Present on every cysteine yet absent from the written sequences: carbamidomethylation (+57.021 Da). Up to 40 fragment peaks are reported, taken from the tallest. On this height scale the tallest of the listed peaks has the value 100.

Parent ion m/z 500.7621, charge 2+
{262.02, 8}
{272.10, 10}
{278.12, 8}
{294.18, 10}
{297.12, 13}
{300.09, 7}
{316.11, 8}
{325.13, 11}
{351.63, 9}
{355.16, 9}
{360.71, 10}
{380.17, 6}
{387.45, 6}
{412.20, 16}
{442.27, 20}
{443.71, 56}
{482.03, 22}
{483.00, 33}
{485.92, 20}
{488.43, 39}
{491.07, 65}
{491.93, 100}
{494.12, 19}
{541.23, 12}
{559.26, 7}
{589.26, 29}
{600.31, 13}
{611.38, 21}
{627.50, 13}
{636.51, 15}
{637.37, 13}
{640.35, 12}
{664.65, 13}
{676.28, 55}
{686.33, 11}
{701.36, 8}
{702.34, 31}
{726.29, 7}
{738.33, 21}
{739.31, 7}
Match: GGPISFSSSR[+6.0201]
Confidence: 99%
Modifications: a heavy SILAC label on R10 | Chemical formula: C36[13C]6H67N13O15 | Bonds covered: 5 of 9 | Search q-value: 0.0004 | From protein: Myosin-10 (MYH10, P35580) | Organism: Homo sapiens | Residues whose order the peaks leave open: P3-I4, S8-R10
Identified fragments: 355.16 [y3], 442.27 [y4], 589.26 [y5], 676.28 [y6], 443.71 [y8++], 325.13 [b4], 412.20 [b5], 559.26 [b6], 541.23 [b6-H2O], 297.12 [a4], 491.93 [p-H2O++]

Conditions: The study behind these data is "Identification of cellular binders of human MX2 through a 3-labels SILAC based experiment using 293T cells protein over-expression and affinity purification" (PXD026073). This sample is of Homo sapiens origin. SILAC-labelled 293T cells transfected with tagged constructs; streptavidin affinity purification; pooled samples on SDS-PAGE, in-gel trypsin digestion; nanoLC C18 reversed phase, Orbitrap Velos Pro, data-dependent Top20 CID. Sample details: strain: 293T; material: cell lysate; extract: streptavidin affinity purification. The proteins had been digested by trypsin. The measurements were made on LTQ Orbitrap Velos. The fragment scans are low resolution (about ±0.5 m/z).